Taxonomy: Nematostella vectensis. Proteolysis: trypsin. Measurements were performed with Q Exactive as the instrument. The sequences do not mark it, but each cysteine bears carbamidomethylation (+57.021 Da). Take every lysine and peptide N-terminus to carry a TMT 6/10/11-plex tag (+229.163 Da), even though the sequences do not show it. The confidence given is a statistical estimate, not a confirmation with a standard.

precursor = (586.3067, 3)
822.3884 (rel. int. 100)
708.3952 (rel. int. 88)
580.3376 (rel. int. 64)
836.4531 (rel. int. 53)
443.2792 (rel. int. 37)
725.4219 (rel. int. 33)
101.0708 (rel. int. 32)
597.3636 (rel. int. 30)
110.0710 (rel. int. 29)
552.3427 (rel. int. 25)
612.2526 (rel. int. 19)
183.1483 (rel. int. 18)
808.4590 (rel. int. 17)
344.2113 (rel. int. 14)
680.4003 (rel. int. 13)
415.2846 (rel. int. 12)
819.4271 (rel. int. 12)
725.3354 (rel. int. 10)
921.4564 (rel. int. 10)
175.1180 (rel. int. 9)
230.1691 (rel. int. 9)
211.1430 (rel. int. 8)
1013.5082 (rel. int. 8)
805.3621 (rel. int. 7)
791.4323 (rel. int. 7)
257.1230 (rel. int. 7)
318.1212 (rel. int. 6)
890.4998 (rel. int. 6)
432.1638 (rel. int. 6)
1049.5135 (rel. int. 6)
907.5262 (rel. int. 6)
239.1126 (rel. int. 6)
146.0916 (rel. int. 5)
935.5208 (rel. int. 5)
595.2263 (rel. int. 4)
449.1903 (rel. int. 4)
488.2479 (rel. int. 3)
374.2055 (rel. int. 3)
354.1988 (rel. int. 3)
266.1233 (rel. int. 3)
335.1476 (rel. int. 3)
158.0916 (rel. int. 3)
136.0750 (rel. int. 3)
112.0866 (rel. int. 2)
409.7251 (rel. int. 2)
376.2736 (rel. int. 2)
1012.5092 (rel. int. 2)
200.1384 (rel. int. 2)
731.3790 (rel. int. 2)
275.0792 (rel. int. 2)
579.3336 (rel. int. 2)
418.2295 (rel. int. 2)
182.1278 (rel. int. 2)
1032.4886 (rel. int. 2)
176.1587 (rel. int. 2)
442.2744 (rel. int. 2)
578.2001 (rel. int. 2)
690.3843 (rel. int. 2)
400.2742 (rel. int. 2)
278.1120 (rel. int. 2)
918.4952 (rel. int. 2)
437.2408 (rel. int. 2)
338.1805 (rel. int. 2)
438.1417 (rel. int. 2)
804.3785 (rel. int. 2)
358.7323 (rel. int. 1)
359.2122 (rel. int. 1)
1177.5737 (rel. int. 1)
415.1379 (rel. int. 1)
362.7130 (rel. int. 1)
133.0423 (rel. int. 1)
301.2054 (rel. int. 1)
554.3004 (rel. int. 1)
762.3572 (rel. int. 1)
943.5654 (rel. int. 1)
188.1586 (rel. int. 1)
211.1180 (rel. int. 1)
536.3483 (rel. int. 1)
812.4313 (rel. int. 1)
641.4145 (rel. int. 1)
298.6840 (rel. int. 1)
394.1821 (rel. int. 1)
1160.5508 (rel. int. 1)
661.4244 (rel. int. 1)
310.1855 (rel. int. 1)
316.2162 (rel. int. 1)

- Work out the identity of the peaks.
  y6 822.3884; b4 708.3952; b3 580.3376; b5 836.4531; b2 443.2792; immonium Q 101.0708; immonium H 110.0710; a3 552.3427; y4 612.2526; int(PI-CO) 183.1483; a5 808.4590; b1 344.2113; a4 680.4003; a2 415.2846; b5-NH3 819.4271; y5 725.3354; y7 921.4564; y1 175.1180; whole tag 230.1691; int(PI) 211.1430; y6-NH3 805.3621; int(QQ) 257.1230; y2-NH3 318.1212; y3-NH3 432.1638; y8 1049.5135; a6 907.5262; b6 935.5208; y4-NH3 595.2263; y3 449.1903; int(PIYN) 488.2479; int(PIY) 374.2055; int(HQ) 266.1233; y2 335.1476; y1-NH3 158.0916; immonium Y 136.0750; immonium R-NH3 112.0866; b5-H2O²⁺ 409.7251; int(NC) 275.0792; y8-NH3 1032.4886; b4-H2O 690.3843; int(YN) 278.1120; b6-NH3 918.4952; int(YNC) 438.1417; y9 1177.5737; immonium C(cam) 133.0423; int(HQQ) 394.1821; y9-NH3 1160.5508; a1 316.2162

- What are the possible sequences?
  NVHQQVPIYNCR (99%)

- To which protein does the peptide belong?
  PLAC domain-containing protein (NEMVEDRAFT_v1g139926, A7T053), residues 346 to 357 (shared; other genes: 1).

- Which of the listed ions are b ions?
  b1, b2, b3, b4, b5 and b6.